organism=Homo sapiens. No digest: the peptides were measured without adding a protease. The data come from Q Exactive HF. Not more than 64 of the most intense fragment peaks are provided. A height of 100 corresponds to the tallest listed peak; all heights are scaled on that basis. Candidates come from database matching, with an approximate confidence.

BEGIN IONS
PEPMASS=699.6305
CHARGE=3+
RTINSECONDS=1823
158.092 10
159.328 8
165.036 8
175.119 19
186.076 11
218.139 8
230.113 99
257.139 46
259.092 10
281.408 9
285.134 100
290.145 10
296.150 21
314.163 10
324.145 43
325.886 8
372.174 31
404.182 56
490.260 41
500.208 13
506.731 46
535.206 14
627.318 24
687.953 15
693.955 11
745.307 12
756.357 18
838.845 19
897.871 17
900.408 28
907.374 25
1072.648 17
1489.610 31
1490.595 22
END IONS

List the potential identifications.
HFHWGSSDDQGSEHTVDR
Est. probability: 99%

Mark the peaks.
y1-NH3 at 158.092, y1 at 175.119, a2 at 257.139, b2 at 285.134, y2 at 290.145, y5 2+ at 314.163, b5-H2O 2+ at 324.145, b3-H2O at 404.182, y4 at 490.260, b9 2+ at 535.206, y5 at 627.318, prec-NH3 3+ at 693.955, y14 2+ at 745.307, y6 at 756.357, y16-H2O 2+ at 897.871, y8 at 900.408, y14 at 1489.610